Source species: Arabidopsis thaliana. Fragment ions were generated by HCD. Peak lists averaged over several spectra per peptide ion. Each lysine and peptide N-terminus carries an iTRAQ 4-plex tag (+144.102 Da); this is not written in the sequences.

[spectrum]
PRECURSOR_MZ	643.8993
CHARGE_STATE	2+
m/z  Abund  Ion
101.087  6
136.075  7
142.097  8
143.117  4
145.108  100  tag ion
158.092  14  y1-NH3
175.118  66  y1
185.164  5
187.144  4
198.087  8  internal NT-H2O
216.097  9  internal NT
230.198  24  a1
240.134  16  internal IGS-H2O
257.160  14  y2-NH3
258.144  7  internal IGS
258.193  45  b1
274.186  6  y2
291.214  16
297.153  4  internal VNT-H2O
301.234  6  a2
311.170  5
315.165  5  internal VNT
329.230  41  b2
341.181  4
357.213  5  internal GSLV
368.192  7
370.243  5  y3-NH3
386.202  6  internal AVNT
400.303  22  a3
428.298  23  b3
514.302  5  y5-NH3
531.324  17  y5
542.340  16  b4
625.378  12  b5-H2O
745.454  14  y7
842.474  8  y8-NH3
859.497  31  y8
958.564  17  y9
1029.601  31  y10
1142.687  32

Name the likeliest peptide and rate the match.
LAVNTIGSLVR (very high)

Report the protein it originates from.
Geranylgeranyl diphosphate reductase, chloroplastic (CHLP, Q9CA67), residues 444 to 454.